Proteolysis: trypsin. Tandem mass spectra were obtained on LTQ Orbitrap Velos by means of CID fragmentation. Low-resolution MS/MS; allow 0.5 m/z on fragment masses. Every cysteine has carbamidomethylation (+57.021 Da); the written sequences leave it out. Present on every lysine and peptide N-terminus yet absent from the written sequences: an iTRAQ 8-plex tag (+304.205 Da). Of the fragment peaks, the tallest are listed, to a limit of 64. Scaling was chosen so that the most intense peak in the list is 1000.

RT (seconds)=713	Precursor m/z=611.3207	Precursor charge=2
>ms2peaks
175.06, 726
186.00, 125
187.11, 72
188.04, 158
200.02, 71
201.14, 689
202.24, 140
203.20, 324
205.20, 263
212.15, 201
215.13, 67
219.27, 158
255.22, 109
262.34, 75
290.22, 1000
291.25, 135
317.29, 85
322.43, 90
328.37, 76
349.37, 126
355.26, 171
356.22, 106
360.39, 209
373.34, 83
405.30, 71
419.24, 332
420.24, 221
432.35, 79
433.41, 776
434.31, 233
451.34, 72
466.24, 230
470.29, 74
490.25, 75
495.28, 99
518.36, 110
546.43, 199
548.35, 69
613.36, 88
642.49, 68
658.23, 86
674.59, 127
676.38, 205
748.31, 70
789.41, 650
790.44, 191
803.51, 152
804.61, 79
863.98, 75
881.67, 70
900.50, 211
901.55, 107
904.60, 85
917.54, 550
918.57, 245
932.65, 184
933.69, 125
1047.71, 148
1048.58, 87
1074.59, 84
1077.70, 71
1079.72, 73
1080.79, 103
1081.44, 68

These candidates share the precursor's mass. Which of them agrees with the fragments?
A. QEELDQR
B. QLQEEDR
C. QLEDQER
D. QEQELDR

B, i.e. QLQEEDR. Count the b and y ions that match: 5 for A, 12 for B, 9 for C and 6 for D.

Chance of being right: 99%
Marked peaks: y2 = 290.22; b1 = 433.41; y1 = 175.06; y6 = 789.41; y3 = 419.24; b1 13C = 434.31; y5 = 676.38; b2 = 546.43; y6 13C = 790.44; b5 = 932.65; b4 = 803.51; b6 = 1047.71; b3 = 674.59; b5 13C = 933.69; a2 = 518.36; b6 13C = 1048.58; a5 = 904.60; b4 13C = 804.61; a1 = 405.30; y4 = 548.35